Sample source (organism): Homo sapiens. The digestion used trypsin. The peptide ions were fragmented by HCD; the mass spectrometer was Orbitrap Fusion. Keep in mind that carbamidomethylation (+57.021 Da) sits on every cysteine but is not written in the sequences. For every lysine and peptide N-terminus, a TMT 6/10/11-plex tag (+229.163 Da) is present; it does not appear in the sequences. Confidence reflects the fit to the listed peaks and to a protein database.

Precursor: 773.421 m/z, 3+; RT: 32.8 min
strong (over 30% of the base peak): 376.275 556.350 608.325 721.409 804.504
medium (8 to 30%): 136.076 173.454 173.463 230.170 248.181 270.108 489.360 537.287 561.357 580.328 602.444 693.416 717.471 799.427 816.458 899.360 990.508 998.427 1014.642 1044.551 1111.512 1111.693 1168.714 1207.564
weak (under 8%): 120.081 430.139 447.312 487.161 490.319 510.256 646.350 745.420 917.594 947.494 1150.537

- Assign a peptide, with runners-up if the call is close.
  1) GSYAIPGDCGPPLSDLLK - confident

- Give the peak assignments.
  - 136.076: immonium Y
- 230.170: whole tag
- 270.108: internal-PGD
- 376.275: y1
- 430.139: internal-PGDC
- 487.161: internal-PGDCG
- 489.360: y2
- 510.256: internal-PPLSD
- 537.287: b3
- 556.350: y8++
- 580.328: a4
- 602.444: y3
- 608.325: b4
- 693.416: a5
- 717.471: y4
- 721.409: b5
- 799.427: y13++
- 804.504: y5
- 917.594: y6
- 990.508: b8
- 1014.642: y7
- 1111.693: y8
- 1150.537: b9
- 1168.714: y9
- 1207.564: b10